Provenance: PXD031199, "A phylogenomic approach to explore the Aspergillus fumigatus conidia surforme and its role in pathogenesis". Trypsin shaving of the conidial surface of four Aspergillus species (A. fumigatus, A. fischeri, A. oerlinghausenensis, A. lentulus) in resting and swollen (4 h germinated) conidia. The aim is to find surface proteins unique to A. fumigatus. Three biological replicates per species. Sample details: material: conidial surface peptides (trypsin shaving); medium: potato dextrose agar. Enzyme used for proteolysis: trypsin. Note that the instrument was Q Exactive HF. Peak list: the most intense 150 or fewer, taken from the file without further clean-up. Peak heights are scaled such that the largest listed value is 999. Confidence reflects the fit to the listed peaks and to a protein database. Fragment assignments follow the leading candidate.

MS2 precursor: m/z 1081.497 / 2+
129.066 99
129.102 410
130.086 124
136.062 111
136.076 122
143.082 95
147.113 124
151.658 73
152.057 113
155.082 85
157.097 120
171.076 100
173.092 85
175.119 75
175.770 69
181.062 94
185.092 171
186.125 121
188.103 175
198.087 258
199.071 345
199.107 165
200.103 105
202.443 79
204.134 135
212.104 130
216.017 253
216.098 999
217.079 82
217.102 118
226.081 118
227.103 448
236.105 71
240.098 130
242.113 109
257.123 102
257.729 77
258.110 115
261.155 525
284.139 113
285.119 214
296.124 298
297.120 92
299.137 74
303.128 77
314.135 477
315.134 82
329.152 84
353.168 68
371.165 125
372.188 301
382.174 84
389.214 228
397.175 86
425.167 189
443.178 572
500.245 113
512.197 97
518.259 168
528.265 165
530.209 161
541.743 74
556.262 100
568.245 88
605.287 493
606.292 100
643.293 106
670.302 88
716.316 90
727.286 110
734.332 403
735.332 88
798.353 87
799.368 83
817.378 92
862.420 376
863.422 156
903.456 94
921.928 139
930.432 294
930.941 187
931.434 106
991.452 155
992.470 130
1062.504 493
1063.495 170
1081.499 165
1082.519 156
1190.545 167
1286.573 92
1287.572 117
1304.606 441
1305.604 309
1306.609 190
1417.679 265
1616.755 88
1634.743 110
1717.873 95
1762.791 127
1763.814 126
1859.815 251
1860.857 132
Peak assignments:
y1-H2O: 129.102
y1-NH3: 130.086
y1: 147.113
int SP-CO: 157.097
int SP: 185.092
y2-H2O: 186.125
a2: 188.103
b2-H2O: 198.087
b2-NH3: 199.071
int PE-CO: 199.107
int QA: 200.103
y2: 204.134
b2: 216.098
int ES: 217.079
b2 M+1: 217.102
int PE: 227.103
y3: 261.155
b3-H2O: 285.119
int SPE-H2O: 296.124
b3: 303.128
int SPE: 314.135
y4-NH3: 372.188
b4-H2O: 382.174
y4: 389.214
int PESE: 443.178
y5-H2O: 500.245
b5-NH3: 512.197
y5: 518.259
int PESEI: 556.262
y6: 605.287
y6 M+1: 606.292
int PESEIN: 670.302
y7-H2O: 716.316
b7-H2O: 727.286
y7: 734.332
y7 M+1: 735.332
y15++: 817.378
y8: 862.420
y8 M+1: 863.422
y17-NH3++: 921.928
y17++: 930.432
y17++ M+1: 930.941
y17++ M+2: 931.434
y9: 991.452
y10: 1062.504
parent++: 1081.499
y11: 1190.545
y12-H2O: 1286.573
y12-NH3: 1287.572
y12: 1304.606
y12 M+1: 1305.604
y12 M+2: 1306.609
y13: 1417.679
y15-NH3: 1616.755
y16: 1762.791
Peptide: NTSPESEINQAEKESEQGGK, very strong
Modifications: none
Elemental formula: C86H140N26O39
Calculated monoisotopic mass: 2160.9771 Da
Matched intensity: 70%
Bonds covered: 17 of 19